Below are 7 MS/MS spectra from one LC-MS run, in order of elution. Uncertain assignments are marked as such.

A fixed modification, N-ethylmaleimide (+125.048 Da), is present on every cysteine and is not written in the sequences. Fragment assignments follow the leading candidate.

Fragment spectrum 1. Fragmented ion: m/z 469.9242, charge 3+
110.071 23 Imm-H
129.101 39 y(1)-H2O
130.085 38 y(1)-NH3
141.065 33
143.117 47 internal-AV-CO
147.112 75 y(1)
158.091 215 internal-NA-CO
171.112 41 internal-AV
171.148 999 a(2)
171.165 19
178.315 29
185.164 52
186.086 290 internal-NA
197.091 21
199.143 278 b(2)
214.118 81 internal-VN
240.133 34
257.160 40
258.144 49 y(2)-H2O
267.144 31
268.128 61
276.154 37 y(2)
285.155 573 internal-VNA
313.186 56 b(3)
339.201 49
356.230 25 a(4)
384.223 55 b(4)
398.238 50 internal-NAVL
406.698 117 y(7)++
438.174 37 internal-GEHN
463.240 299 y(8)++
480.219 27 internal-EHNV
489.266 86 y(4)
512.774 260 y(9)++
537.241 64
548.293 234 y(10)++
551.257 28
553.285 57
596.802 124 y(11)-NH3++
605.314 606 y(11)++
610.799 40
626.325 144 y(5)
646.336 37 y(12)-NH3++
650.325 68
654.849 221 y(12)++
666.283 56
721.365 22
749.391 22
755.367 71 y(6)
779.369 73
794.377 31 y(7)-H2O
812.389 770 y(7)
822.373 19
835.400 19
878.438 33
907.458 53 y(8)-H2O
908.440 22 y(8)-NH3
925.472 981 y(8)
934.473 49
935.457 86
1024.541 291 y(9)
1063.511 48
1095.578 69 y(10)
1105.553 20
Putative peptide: VVNAVLGEHNVEK, secure

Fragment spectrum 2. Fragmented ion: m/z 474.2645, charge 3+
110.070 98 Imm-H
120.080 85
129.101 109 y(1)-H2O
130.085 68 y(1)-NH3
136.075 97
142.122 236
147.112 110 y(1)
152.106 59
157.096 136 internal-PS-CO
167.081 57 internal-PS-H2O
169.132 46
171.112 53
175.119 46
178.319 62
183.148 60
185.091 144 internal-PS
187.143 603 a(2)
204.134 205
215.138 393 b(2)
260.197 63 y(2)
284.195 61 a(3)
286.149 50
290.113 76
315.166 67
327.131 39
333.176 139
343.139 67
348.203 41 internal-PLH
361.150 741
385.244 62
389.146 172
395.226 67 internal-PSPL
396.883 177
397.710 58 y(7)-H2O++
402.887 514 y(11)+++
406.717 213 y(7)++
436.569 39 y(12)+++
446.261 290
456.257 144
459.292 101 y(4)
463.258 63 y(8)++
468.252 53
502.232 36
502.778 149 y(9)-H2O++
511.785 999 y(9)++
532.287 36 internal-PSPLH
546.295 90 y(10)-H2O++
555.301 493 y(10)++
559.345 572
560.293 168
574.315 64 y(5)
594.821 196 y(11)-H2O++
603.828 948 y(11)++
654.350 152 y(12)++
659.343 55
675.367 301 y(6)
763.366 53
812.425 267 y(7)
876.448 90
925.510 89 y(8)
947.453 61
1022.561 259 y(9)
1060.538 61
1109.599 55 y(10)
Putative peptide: ITPSPLHTDAQLK, secure

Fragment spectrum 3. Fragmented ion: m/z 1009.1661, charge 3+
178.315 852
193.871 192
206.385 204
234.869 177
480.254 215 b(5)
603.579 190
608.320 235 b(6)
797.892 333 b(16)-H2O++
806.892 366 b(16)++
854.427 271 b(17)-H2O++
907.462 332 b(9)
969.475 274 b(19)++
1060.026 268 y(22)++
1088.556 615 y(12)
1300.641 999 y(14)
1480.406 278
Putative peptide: LSAHAQLDAPGPSEHTIPDPSVSLSAGDGAK, uncertain

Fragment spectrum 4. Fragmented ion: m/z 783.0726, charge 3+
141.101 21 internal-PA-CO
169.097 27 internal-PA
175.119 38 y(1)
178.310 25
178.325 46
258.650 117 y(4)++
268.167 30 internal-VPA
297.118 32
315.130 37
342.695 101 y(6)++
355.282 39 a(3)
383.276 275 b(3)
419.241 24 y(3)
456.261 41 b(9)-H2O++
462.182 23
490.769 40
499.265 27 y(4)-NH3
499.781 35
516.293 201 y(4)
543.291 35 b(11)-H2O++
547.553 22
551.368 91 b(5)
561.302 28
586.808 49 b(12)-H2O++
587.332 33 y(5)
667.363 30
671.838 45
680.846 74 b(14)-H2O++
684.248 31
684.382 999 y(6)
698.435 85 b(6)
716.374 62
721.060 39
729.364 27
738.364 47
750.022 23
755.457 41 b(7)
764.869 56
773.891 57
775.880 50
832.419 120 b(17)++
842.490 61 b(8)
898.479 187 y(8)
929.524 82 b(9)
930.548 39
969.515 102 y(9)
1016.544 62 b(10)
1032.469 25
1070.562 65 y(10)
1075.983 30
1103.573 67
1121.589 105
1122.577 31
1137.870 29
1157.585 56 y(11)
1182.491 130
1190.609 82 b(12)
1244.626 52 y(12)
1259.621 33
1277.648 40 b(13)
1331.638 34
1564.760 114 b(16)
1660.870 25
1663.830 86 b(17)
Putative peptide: RLIPAFGSSSSSSTADVPAPPFR, secure

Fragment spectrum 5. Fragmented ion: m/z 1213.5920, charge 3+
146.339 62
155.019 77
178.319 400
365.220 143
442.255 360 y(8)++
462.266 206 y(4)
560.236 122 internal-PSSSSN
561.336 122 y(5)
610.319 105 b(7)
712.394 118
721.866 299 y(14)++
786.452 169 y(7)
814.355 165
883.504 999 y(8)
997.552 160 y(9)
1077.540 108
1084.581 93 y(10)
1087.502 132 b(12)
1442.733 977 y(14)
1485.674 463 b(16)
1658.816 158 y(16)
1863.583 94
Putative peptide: TTAPPAASTSSDPSDVPALTLSEPSSSSNPPQVSLSR, probable

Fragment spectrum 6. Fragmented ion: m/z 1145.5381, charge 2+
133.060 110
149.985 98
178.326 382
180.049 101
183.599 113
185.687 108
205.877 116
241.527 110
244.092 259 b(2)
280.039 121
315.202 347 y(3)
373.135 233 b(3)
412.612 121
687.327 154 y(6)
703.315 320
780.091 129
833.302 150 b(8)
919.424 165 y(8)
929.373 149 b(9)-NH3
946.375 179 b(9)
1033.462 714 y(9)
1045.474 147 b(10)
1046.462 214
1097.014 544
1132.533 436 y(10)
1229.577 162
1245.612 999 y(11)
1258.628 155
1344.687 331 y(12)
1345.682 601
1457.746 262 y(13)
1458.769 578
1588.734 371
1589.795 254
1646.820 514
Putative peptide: DQESGQGMLVLVNTMQDEPAK, secure

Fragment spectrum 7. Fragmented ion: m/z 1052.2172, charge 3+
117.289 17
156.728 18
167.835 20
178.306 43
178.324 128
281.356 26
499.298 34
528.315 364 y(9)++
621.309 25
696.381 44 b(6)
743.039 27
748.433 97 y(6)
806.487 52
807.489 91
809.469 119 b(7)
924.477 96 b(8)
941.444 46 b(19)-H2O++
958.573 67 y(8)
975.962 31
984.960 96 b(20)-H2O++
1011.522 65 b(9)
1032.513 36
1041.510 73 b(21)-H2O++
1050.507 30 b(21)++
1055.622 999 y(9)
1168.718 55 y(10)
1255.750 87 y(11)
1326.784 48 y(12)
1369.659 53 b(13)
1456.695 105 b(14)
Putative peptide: RQNPSLIDSPSSSSPTSSASLPPIPTIYVR, probable

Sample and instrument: Species in the dataset: Yarrowia lipolytica and Rhodotorula toruloides. The study tests whether lipid accumulation in nitrogen- or phosphorus-limited oleaginous yeasts comes from higher lipid biosynthetic flux or from less dilution by growth, using 13C-glucose tracing and quantitative proteomics in Rhodotorula toruloides and Yarrowia lipolytica. These runs are label-free, absolute-quantification proteomics of R. toruloides lysate spiked with the UPS2 standard and fractionated by reverse-phase HPLC. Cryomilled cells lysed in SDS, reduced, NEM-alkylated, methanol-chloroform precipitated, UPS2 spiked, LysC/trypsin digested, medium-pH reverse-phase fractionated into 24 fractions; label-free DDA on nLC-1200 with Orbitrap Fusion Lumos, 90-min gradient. Sample details: strain: IFO0880; material: cells; method: label-free data-dependent acquisition, Orbitrap Fusion Lumos. Digestion of the proteins employed trypsin. The fragmentation method was HCD.